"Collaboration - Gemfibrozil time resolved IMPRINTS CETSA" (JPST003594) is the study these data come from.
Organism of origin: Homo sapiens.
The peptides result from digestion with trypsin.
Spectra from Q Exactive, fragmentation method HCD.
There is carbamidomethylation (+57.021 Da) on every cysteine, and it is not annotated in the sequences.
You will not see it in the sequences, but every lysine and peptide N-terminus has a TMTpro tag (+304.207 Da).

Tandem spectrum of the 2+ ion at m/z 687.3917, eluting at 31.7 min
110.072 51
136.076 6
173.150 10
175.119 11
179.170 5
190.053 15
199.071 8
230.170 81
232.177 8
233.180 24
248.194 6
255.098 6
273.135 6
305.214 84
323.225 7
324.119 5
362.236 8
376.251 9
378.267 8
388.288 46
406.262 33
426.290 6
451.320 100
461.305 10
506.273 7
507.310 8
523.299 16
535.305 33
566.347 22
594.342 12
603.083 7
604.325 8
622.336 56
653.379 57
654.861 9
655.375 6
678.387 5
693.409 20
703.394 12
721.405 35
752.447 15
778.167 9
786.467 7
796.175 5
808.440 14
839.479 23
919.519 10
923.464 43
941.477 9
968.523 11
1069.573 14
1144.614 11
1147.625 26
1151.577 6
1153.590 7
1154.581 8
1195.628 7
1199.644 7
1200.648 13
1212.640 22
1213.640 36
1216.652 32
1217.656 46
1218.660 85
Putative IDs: {"TESVSDK": "near certain"}
Mods: only the fixed ones | Elemental formula: C46[13C]14H102N10[15N]4O21 | Theoretical neutral mass: 1372.7695 Da | Matched intensity: 45% | Cleavages seen: 6 of 6 | Protein: Ataxin-2-like protein (ATXN2L, Q8WWM7) | Protein positions: 600-606
Fragment matches: y1 = 451.320, y2 = 566.347, y3 = 653.379, y4 = 752.447, y5 = 839.479, y6 = 968.523, b1 = 406.262, b2 = 535.305, b3 = 622.336, b4 = 721.405, b5 = 808.440, b6 = 923.464, b3-H2O = 604.325, b4-H2O = 703.394, a1 = 378.267, a2 = 507.310, a3 = 594.342, a4 = 693.409, p-H2O++ = 678.387, whole tag = 305.214